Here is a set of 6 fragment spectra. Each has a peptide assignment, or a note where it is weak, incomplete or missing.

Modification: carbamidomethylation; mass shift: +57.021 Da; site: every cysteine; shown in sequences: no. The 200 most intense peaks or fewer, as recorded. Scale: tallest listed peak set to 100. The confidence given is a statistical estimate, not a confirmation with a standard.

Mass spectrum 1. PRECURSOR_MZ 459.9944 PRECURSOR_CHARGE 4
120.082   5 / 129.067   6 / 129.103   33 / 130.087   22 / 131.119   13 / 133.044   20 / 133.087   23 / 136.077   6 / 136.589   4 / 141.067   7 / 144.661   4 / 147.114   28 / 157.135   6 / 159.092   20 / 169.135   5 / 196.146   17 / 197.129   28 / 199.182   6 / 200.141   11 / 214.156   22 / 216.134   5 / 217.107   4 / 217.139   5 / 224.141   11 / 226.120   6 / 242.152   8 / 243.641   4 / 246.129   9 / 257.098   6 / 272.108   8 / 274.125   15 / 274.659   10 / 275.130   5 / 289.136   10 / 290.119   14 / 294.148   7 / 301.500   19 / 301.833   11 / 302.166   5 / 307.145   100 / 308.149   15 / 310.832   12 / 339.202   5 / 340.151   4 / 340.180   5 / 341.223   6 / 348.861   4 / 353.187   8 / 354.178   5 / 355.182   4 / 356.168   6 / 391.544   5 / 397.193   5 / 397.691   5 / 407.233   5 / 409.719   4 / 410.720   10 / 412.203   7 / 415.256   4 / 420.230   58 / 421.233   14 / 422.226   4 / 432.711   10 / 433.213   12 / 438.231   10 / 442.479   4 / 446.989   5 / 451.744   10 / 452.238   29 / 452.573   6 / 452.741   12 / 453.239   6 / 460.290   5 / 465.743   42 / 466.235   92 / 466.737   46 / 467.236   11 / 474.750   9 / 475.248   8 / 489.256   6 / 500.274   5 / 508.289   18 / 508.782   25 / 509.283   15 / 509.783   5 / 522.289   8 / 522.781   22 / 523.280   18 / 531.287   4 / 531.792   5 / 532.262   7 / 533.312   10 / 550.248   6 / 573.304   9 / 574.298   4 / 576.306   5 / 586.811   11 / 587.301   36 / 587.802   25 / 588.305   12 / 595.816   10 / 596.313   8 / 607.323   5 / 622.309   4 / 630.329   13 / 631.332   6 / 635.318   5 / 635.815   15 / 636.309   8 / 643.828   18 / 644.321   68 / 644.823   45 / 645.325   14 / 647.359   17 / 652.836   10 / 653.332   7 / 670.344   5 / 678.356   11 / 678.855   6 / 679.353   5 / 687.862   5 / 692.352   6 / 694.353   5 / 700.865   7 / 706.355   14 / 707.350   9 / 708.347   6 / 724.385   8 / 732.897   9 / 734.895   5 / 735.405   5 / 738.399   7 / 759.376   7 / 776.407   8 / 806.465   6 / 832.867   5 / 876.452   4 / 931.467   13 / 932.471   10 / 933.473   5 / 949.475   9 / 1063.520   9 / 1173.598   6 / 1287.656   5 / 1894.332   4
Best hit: QLMGHRPQLENLLCK (99%)
Elemental formula: C78H133N25O22S2 | Monoisotopic mass: 1835.9498 Da | Bonds covered: 10 of 14
Annotated peaks:
307.145 y2
466.235 b8-NH3²⁺
644.321 b11-NH3²⁺
420.230 y3
466.737 b8-NH3²⁺ M+1
644.823 b11-NH3²⁺ M+1
465.743 b8-H2O²⁺
587.301 b10-NH3²⁺
129.103 y1-H2O
147.114 y1
587.802 b10-NH3²⁺ M+1
214.156 a2
522.781 b9-NH3²⁺
130.087 y1-NH3
133.044 imm. C(cam)
643.828 b11-H2O²⁺
523.280 b9-NH3²⁺ M+1
647.359 y5
308.149 y2 M+1
274.125 int. LC
421.233 y3 M+1
645.325 b11-NH3²⁺ M+2
290.119 y2-NH3
706.355 b6-NH3
931.467 b8-NH3
630.329 y5-NH3
588.305 b10-NH3²⁺ M+2
224.141 b2-H2O
586.811 b10-H2O²⁺
467.236 b8-NH3²⁺ M+2
410.720 b7²⁺
289.136 y2-H2O
595.816 b10²⁺
652.836 b11²⁺
932.471 b8-NH3 M+1
533.312 y4
246.129 int. LC-CO
732.897 y12²⁺
474.750 b8²⁺
596.313 b10²⁺ M+1
353.187 b6-H2O²⁺
724.385 y12-NH3²⁺
475.248 b8²⁺ M+1
242.152 b2
776.407 y6
522.289 b9-H2O²⁺
700.865 b12-NH3²⁺
412.203 b4-H2O
759.376 y6-NH3
653.332 b11²⁺ M+1
356.168 b3-NH3
550.248 b5-NH3
226.120 int. PQ
631.332 y5-NH3 M+1
1173.598 b10-NH3
341.223 int. NLL
500.274 y8-H2O²⁺
275.130 int. LC M+1
339.202 int. PQL
531.792 b9²⁺ M+1
933.473 b8-NH3 M+2
531.287 b9²⁺

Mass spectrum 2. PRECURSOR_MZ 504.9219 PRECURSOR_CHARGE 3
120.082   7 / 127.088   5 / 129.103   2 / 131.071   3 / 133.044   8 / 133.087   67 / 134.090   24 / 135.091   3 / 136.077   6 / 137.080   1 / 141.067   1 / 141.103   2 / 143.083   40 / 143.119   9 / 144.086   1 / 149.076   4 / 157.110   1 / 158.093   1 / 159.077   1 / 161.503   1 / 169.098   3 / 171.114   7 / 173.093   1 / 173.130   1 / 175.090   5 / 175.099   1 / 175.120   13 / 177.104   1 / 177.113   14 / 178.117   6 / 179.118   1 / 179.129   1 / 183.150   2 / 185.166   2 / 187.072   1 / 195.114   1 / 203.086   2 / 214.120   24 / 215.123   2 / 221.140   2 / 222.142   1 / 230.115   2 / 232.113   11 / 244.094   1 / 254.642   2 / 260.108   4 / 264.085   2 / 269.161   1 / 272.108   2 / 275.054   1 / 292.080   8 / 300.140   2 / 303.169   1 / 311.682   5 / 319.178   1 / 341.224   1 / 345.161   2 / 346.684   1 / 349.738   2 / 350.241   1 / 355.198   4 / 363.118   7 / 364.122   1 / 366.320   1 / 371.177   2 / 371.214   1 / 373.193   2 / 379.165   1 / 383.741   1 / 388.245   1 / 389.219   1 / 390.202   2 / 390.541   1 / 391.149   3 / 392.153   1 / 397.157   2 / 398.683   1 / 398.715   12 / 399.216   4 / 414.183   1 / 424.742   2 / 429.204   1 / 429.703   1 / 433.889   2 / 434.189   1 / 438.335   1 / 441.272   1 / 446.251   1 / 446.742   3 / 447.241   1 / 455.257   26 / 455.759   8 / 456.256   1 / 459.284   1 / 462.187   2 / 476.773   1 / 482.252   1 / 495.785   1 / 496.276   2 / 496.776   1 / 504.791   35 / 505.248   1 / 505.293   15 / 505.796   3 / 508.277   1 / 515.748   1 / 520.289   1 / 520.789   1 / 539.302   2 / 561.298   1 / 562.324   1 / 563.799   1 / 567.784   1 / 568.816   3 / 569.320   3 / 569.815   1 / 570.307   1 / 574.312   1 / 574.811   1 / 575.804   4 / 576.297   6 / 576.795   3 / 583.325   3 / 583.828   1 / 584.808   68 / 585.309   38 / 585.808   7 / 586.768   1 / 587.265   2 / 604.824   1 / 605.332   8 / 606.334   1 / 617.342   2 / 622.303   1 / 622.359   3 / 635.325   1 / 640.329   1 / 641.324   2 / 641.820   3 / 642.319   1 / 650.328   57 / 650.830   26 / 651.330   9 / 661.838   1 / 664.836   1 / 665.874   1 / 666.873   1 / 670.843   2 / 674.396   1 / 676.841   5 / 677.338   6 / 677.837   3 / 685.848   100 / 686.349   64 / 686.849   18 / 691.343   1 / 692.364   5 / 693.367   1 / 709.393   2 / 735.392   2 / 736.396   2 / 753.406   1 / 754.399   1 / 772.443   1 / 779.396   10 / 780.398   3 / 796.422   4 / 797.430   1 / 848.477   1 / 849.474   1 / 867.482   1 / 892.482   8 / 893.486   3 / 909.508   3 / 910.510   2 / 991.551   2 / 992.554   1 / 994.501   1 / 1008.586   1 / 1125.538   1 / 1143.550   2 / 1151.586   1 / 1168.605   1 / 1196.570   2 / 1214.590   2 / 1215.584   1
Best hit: [+43.0058]-VAMCVLSSPHGRR (85%)
Elemental formula: C61H105N23O18S2 | Monoisotopic mass: 1511.7449 Da | Bonds covered: 10 of 12
Annotated peaks:
685.848 y12²⁺
584.808 y10²⁺
686.349 y12²⁺ M+1
650.328 y11²⁺
143.083 b1
585.309 y10²⁺ M+1
650.830 y11²⁺ M+1
455.257 y8²⁺
214.120 b2
686.849 y12²⁺ M+2
175.120 y1
398.715 y7²⁺
232.113 int. CV-CO
779.396 y7-NH3
651.330 y11²⁺ M+2
133.044 imm. C(cam)
892.482 y8-NH3
292.080 int. MC
455.759 y8²⁺ M+1
605.332 y5-NH3
585.808 y10²⁺ M+2
363.118 int. AMC
576.297 y10-NH3²⁺
677.338 y12-NH3²⁺
692.364 y6-NH3
311.682 y5²⁺
175.090 int. AM-CO
676.841 y12-H2O²⁺
355.198 y6²⁺
260.108 int. CV
399.216 y7²⁺ M+1
575.804 y10-H2O²⁺
796.422 y7
780.398 y7-NH3 M+1
909.508 y8
622.359 y5
893.486 y8-NH3 M+1
391.149 int. MCV
446.742 y8-NH3²⁺
641.820 y11-NH3²⁺
576.795 y10-NH3²⁺ M+1
677.837 y12-NH3²⁺ M+1
641.324 y11-H2O²⁺
462.187 int. AMCV
910.510 y8 M+1
709.393 y6
991.551 y9-NH3
496.276 y9-NH3²⁺
203.086 int. AM
345.161 b3
264.085 int. MC-CO
254.642 y4-NH3²⁺
373.193 int. CVL
433.889 y11³⁺
215.123 b2 M+1
390.202 y7-NH3²⁺
693.367 y6-NH3 M+1
642.319 y11-NH3²⁺ M+1
992.554 y9-NH3 M+1
495.785 y9-H2O²⁺
456.256 y8²⁺ M+2
1151.586 y10-NH3
1008.586 y9
446.251 y8-H2O²⁺
606.334 y5-NH3 M+1
496.776 y9-NH3²⁺ M+1
157.110 y1-H2O
364.122 int. AMC M+1
144.086 b1 M+1
303.169 y5-NH3²⁺
1168.605 y10
346.684 y6-NH3²⁺
392.153 int. MCV M+1
797.430 y7 M+1
388.245 y3
447.241 y8-NH3²⁺ M+1
508.277 y4-NH3
158.093 y1-NH3
371.214 y3-NH3

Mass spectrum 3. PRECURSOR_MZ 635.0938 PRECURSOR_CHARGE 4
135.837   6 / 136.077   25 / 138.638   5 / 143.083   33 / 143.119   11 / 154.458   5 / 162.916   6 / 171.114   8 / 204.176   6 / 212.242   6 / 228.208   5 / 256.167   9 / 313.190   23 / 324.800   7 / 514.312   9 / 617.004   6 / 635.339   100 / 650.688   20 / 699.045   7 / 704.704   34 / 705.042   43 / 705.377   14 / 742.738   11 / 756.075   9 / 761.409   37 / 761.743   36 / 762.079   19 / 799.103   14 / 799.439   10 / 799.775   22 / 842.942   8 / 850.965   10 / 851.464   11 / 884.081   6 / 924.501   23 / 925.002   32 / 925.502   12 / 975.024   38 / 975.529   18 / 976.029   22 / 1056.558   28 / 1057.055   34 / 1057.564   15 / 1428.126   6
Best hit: [+43.0058]-VLGIYTFTKRVALEEMENKPR (35%)
Annotated peaks:
705.042 y17³⁺ M+1
975.024 y16²⁺
761.409 y19³⁺
761.743 y19³⁺ M+1
704.704 y17³⁺
1057.055 y17²⁺ M+1
143.083 b1
925.002 y15²⁺ M+1
1056.558 y17²⁺
136.077 imm. Y
313.190 b3
924.501 y15²⁺
799.775 y20³⁺ M+2
976.029 y16²⁺ M+2
762.079 y19³⁺ M+2
975.529 y16²⁺ M+1
1057.564 y17²⁺ M+2
799.103 y20³⁺
705.377 y17³⁺ M+2
925.502 y15²⁺ M+2
143.119 int. LG-CO
851.464 y14²⁺ M+1
850.965 y14²⁺
799.439 y20³⁺ M+1
256.167 b2
514.312 y4
756.075 b19³⁺
171.114 int. LG

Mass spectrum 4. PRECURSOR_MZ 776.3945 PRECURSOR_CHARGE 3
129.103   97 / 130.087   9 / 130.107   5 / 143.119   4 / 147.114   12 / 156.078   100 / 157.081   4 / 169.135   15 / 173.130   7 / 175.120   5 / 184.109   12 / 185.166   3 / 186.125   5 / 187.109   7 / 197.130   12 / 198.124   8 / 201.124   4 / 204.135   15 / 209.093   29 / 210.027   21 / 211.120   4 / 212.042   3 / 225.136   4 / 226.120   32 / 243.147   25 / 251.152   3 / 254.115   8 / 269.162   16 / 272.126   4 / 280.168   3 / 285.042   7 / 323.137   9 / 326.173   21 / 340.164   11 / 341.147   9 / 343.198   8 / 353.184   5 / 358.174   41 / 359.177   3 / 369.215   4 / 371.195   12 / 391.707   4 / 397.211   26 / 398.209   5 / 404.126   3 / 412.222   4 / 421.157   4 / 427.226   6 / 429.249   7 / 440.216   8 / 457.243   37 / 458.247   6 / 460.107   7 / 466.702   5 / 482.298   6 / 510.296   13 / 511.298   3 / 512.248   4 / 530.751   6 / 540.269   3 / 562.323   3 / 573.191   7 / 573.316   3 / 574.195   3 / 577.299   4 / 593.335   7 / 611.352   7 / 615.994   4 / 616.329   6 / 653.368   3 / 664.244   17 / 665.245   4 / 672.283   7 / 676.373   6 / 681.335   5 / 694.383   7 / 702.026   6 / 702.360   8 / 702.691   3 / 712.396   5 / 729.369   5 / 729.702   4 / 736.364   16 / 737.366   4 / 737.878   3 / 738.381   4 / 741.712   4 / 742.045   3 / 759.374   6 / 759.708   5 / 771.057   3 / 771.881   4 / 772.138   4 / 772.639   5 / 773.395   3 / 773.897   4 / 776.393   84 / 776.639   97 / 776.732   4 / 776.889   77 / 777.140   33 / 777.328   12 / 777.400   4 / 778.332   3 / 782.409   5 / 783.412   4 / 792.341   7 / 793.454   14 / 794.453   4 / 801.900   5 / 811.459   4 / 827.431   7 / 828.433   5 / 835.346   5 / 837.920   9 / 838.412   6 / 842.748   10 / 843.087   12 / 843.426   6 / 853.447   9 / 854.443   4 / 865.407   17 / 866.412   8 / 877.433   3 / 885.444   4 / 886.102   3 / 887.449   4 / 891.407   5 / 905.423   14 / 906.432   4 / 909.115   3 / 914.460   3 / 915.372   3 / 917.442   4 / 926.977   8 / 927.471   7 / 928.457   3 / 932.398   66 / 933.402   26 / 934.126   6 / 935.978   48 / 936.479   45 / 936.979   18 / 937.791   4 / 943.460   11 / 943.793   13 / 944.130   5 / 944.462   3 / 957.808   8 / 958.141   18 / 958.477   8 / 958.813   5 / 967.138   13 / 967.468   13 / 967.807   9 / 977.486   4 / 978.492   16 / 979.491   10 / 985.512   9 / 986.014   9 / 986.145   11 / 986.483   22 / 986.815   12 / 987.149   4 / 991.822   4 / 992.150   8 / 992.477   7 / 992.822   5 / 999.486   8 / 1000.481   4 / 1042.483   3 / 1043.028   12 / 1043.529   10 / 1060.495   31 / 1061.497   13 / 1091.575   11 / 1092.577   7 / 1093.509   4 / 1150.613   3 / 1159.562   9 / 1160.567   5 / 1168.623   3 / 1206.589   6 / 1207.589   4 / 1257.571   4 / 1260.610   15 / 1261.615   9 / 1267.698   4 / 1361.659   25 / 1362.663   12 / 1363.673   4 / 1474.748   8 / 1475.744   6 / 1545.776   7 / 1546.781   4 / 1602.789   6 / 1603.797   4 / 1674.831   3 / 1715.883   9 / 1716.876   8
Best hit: NKDVPVEALTTVKPYCNEIH (99%)
Elemental formula: C102H163N27O33S | Monoisotopic mass: 2326.1627 Da | Bonds covered: 19 of 19
Annotated peaks:
156.078 y1
932.398 y7
935.978 y16²⁺
936.479 y16²⁺ M+1
358.174 b3
457.243 b4
226.120 b2-NH3
1060.495 y8
933.402 y7 M+1
397.211 int. PVEA
1361.659 y11
243.147 b2
326.173 int. PVE
936.979 y16²⁺ M+2
664.244 int. PYCNE
269.162 y2
169.135 int. VP-CO
1260.610 y10
1061.497 y8 M+1
510.296 int. PVEAL
197.130 int. VP
1362.663 y11 M+1
1043.028 y18²⁺
777.328 int. PYCNEI
340.164 b3-H2O
1043.529 y18²⁺ M+1
837.920 y14²⁺
986.014 y17²⁺ M+1
853.447 b8
341.147 b3-NH3
985.512 y17²⁺
1159.562 y9
1261.615 y10 M+1
1474.748 y12
926.977 y16-H2O²⁺
440.216 b4-NH3
343.198 int. KDV
1545.776 y13
429.249 a4
173.130 int. TV-CO
927.471 y16-H2O²⁺ M+1
672.283 y5
427.226 b8²⁺
458.247 b4 M+1
530.751 y8²⁺
1475.744 y12 M+1
398.209 y3
681.335 y11²⁺
466.702 y7²⁺
782.409 b7
835.346 y6
1160.567 y9 M+1
729.369 y12-NH3²⁺
1546.781 y13 M+1
1267.698 b12
887.449 y15²⁺
225.136 b2-H2O
391.707 b7²⁺
157.081 y1 M+1
738.381 y19³⁺
512.248 y4
773.897 y13²⁺ M+1
665.245 int. PYCNE M+1
201.124 int. TV
421.157 int. PYC
1363.673 y11 M+2
783.412 b7 M+1
854.443 b8 M+1
1042.483 y8-H2O
1674.831 y14
773.395 y13²⁺
915.372 y7-NH3
1150.613 b11-H2O
1168.623 b11
511.298 int. PVEAL M+1
404.126 int. CNE
778.332 int. PYCNEI M+1
653.368 b6
359.177 b3 M+1
737.878 y12²⁺
251.152 y2-H2O

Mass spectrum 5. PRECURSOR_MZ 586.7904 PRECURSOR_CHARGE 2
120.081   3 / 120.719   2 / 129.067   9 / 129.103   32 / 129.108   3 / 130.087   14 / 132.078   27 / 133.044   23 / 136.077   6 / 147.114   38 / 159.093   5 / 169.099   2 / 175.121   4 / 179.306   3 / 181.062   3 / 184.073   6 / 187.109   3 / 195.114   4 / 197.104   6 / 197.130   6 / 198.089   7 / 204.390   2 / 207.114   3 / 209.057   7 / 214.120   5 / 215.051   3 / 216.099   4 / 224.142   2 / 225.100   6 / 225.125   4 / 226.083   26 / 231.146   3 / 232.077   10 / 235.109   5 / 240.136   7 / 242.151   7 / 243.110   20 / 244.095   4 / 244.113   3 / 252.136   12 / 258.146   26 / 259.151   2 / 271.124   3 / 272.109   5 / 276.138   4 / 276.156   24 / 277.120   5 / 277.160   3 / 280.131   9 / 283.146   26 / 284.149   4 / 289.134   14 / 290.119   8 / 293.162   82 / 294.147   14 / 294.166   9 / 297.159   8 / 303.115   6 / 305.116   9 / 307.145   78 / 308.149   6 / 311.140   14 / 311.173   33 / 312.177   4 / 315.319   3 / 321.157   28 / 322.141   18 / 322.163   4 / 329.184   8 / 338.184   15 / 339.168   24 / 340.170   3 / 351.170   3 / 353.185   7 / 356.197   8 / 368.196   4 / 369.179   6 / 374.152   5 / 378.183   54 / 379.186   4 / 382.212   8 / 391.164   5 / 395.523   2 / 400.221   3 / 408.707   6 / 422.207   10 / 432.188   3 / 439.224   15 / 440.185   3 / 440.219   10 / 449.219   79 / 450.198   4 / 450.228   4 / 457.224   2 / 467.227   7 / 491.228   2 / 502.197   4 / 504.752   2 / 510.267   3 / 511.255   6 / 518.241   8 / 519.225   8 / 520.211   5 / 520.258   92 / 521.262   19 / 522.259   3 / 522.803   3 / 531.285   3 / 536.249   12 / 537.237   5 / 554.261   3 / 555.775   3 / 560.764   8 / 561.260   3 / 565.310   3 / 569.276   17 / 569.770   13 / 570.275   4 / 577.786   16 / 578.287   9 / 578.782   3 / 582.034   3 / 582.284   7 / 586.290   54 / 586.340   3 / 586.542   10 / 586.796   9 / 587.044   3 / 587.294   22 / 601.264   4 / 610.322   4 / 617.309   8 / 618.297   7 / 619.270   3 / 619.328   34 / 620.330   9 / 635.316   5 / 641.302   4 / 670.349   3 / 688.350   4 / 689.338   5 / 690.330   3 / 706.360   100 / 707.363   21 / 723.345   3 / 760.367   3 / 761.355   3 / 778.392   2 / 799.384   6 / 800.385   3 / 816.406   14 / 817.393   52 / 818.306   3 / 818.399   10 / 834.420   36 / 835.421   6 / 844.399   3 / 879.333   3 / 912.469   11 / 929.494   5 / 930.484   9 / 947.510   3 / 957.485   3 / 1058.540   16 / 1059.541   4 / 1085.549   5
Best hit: N[-17.0265]QLQSVAAACK (55%); or NQ[-17.0265]LQSVAAACK (15%)
Localization is not certain.
Annotated peaks, taking the likeliest candidate:
706.360 y7
520.258 y5
449.219 y4
307.145 y2
378.183 y3
817.393 y8-NH3
147.114 y1
834.420 y8
619.328 y6
311.173 a3
129.103 y1-H2O
321.157 b3-H2O
226.083 b2
258.146 int. SVA
339.168 b3
133.044 imm. C(cam)
707.363 y7 M+1
521.262 y5 M+1
322.141 b3-NH3
1058.540 y10-NH3
577.786 p-H2O²⁺
130.087 y1-NH3
289.134 y2-H2O
816.406 y8-H2O
536.249 b5-H2O
818.399 y8-NH3 M+1
232.077 int. AC
620.330 y6 M+1
930.484 y9-NH3
586.796 p²⁺
578.287 p-H2O²⁺ M+1
329.184 int. LQS
290.119 y2-NH3
209.057 b2-NH3
242.151 int. QL
467.227 b4
240.136 int. SVA-H2O
198.089 a2
408.707 y8-H2O²⁺
308.149 y2 M+1
835.421 y8 M+1
303.115 int. AAC
374.152 int. AAAC
635.316 b6-H2O
689.338 y7-NH3
214.120 int. AAA
537.237 b5-NH3
929.494 y9-H2O
450.198 b4-NH3
322.163 b3-H2O M+1
312.177 a3 M+1
688.350 y7-H2O
379.186 y3 M+1
1059.541 y10-NH3 M+1
216.099 int. QS
554.261 b5
947.510 y9
340.170 b3 M+1
187.109 int. SV
259.151 int. SVA M+1
169.099 int. SV-H2O

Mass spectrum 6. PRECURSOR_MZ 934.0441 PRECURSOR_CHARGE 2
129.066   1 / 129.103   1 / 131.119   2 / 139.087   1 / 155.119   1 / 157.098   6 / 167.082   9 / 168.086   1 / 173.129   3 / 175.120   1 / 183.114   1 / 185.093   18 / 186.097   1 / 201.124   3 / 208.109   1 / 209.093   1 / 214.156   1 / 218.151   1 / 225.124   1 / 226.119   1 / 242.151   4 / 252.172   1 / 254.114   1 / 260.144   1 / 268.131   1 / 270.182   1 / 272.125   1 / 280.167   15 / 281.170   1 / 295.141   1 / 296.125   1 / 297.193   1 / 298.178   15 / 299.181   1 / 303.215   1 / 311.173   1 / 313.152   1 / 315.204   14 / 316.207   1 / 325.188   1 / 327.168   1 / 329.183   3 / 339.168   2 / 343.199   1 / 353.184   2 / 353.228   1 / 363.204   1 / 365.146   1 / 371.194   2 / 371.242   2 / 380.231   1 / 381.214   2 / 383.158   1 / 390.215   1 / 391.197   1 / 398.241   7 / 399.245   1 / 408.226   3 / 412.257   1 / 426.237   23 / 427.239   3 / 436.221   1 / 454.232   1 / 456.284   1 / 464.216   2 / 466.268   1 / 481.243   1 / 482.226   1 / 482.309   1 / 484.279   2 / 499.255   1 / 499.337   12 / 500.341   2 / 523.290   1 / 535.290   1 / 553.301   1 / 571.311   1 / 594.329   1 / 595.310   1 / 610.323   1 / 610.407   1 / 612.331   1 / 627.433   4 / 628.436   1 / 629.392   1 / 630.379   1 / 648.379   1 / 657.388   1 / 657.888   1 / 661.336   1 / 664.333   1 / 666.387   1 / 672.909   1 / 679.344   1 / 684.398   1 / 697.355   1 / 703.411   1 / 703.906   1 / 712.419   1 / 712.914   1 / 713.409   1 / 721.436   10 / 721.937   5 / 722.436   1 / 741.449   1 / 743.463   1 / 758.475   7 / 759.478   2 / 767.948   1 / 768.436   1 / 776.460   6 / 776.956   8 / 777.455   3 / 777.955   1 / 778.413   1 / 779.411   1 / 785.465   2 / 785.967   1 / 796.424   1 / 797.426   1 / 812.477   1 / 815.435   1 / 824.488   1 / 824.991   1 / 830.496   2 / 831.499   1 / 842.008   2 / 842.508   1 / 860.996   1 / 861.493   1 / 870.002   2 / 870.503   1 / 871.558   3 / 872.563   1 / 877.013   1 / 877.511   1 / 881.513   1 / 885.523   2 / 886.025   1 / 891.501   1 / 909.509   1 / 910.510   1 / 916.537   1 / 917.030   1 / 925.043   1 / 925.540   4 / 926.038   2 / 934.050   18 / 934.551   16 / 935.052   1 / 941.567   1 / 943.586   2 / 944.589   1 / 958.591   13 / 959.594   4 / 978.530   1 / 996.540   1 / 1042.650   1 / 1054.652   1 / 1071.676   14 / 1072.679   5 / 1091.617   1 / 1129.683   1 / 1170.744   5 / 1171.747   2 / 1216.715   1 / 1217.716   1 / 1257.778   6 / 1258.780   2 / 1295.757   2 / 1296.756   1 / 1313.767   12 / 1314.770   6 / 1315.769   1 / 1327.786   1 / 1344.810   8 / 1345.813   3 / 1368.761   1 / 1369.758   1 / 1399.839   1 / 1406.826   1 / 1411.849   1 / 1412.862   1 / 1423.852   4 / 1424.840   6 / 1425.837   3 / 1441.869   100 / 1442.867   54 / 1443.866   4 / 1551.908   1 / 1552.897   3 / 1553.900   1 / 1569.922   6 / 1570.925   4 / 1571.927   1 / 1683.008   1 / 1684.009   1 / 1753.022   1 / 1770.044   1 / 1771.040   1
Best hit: PSLQPSSVISIMKPVRK (99%)
Elemental formula: C83H147N23O23S | Monoisotopic mass: 1866.0761 Da | Bonds covered: 15 of 16
Annotated peaks:
1441.869 y13
1442.867 y13 M+1
426.237 b4
185.093 b2
934.050 p²⁺
934.551 p²⁺ M+1
280.167 b3-H2O
298.178 b3
1071.676 y9
958.591 y8
499.337 y4
721.436 y13²⁺
167.082 b2-H2O
1344.810 y12
776.956 y14-NH3²⁺
398.241 a4
758.475 y6
1424.840 y13-NH3
776.460 y14-H2O²⁺
157.098 a2
1569.922 y14
1257.778 y11
721.937 y13²⁺ M+1
1170.744 y10
1072.679 y9 M+1
242.151 int. LQ
1443.866 y13 M+2
627.433 y5
959.594 y8 M+1
1570.925 y14 M+1
925.540 p-NH3²⁺
1423.852 y13-H2O
1345.813 y12 M+1
871.558 y7
173.129 int. SL-CO
408.226 b4-H2O
201.124 int. SL
777.455 y14-NH3²⁺ M+1
427.239 b4 M+1
1552.897 y14-NH3
1425.837 y13-NH3 M+1
329.183 int. SLQ
1258.780 y11 M+1
1171.747 y10 M+1
371.194 int. PSSV
926.038 p-NH3²⁺ M+1
885.523 y16²⁺
484.279 int. PSSVI
500.341 y4 M+1
842.008 y15²⁺
759.478 y6 M+1
785.465 y14²⁺
778.413 b8-H2O
935.052 p²⁺ M+2
925.043 p-H2O²⁺
796.424 b8
886.025 y16²⁺ M+1
523.290 b5
482.309 y4-NH3
1553.900 y14-NH3 M+1
909.509 b9
1770.044 y16
281.170 b3-H2O M+1
697.355 b7
254.114 int. PSS-H2O
1683.008 y15
299.181 b3 M+1
842.508 y15²⁺ M+1
872.563 y7 M+1
272.125 int. PSS
1771.040 y16 M+1
877.013 y16-NH3²⁺
226.119 int. QP
785.967 y14²⁺ M+1
303.215 y2
313.152 int. QPS
628.436 y5 M+1
941.567 y8-NH3
270.182 a3
610.323 b6
1684.009 y15 M+1
399.245 a4 M+1
679.344 b7-H2O
797.426 b8 M+1
571.311 int. PSSVIS
1054.652 y9-NH3
186.097 b2 M+1
129.103 y1-H2O
861.493 b16²⁺ M+1
295.141 int. QPS-H2O
996.540 b10
741.449 y6-NH3
1091.617 b11-H2O
1368.761 b13
1551.908 y14-H2O
672.909 y12²⁺
978.530 b10-H2O
311.173 int. SLQ-H2O
860.996 b16²⁺
877.511 y16-NH3²⁺ M+1
779.411 b8-H2O M+1
629.392 y11²⁺
610.407 y5-NH3
881.513 a9
1327.786 y12-NH3
777.955 y14-NH3²⁺ M+2
214.156 int. LQ-CO
1571.927 y14 M+2
722.436 y13²⁺ M+2
891.501 b9-H2O
260.144 int. MK
910.510 b9 M+1
1753.022 y16-NH3
183.114 int. SL-H2O
1369.758 b13 M+1
168.086 b2-H2O M+1

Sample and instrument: enzyme=trypsin. Spectra from Orbitrap Exploris 480, fragmentation method HCD.